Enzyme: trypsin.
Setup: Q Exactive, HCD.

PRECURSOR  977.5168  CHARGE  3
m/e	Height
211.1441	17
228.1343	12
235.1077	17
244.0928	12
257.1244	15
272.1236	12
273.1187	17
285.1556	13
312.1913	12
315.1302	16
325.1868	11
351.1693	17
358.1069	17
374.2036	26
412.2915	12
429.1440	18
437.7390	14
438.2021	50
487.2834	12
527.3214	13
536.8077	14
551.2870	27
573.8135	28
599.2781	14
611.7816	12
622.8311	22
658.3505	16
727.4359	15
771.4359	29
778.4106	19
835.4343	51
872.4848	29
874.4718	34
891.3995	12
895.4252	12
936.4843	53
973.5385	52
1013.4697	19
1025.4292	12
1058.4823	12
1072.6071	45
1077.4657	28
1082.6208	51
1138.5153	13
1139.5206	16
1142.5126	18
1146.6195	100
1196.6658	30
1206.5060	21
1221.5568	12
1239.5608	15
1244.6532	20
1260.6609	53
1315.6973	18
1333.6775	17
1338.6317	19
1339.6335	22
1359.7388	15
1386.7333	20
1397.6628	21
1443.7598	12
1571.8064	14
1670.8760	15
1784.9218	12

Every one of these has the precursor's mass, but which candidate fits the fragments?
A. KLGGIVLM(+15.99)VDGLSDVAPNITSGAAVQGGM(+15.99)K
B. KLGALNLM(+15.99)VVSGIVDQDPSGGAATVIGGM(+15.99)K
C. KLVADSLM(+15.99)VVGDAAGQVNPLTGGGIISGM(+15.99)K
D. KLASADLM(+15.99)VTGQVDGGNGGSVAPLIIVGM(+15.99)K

The answer is C, KLVADSLM(+15.99)VVGDAAGQVNPLTGGGIISGM(+15.99)K.

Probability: 99%
Peak identities: [(351.1693, "y3"), (438.2021, "y4"), (551.2870, "y5"), (778.4106, "y8"), (835.4343, "y9"), (936.4843, "y10"), (1146.6195, "y12"), (573.8135, "y12++"), (1260.6609, "y13"), (1359.7388, "y14"), (412.2915, "b4"), (527.3214, "b5"), (727.4359, "b7"), (874.4718, "b8"), (437.7390, "b8++"), (973.5385, "b9"), (1072.6071, "b10"), (536.8077, "b10++"), (1244.6532, "b12"), (622.8311, "b12++"), (1315.6973, "b13"), (658.3505, "b13++"), (1386.7333, "b14"), (1443.7598, "b15"), (1571.8064, "b16"), (1670.8760, "b17"), (1784.9218, "b18"), (374.2036, "y4-CH4SO"), (771.4359, "y9-CH4SO"), (872.4848, "y10-CH4SO"), (1082.6208, "y12-CH4SO"), (1196.6658, "y13-CH4SO"), (211.1441, "PL internal"), (228.1343, "QV internal"), (244.0928, "GDA internal"), (257.1244, "AGQ internal"), (272.1236, "VGD internal"), (273.1187, "TGGG internal"), (285.1556, "GQV internal"), (312.1913, "PLT internal"), (315.1302, "GDAA internal"), (325.1868, "NPL internal")]